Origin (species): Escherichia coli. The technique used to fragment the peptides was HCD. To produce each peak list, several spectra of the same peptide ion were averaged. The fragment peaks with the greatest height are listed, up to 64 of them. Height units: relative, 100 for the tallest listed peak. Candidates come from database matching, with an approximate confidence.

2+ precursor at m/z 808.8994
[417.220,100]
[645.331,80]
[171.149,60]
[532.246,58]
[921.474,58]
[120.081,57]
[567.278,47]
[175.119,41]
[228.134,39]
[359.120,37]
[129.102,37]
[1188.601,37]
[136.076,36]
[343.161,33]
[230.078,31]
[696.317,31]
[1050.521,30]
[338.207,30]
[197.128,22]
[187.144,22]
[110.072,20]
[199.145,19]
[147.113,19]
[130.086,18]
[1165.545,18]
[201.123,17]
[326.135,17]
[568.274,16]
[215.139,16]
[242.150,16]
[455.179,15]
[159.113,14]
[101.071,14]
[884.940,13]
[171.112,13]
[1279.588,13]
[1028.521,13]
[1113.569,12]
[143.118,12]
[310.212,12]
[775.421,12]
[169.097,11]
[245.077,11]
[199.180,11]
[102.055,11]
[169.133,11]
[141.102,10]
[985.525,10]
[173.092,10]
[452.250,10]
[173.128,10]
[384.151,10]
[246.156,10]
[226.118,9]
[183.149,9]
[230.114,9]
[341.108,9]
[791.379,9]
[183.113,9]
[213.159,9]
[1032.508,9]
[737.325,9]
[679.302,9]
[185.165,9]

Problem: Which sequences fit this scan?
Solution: Q[Gln->pyro-Glu]IINDELYLDGNAR
Reliability: 0.99

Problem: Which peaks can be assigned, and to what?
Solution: y1 at 175.119 | y2 at 246.156 | y4 at 417.220 | y5 at 532.246 | y6 at 645.331 | y8 at 921.474 | y9 at 1050.521 | y10 at 1165.545 | y11 at 1279.588 | b3 at 338.207 | b4 at 452.250 | b5 at 567.278 | b6 at 696.317 | y9-H2O at 1032.508 | a2 at 197.128 | a3 at 310.212 | int. IN at 228.134 | int. ND at 230.078 | int. DE at 245.077 | int. NDE-H2O at 341.108 | int. IND at 343.161 | int. NDE at 359.120 | immonium E at 102.055 | immonium Y at 136.076 | b5 13C at 568.274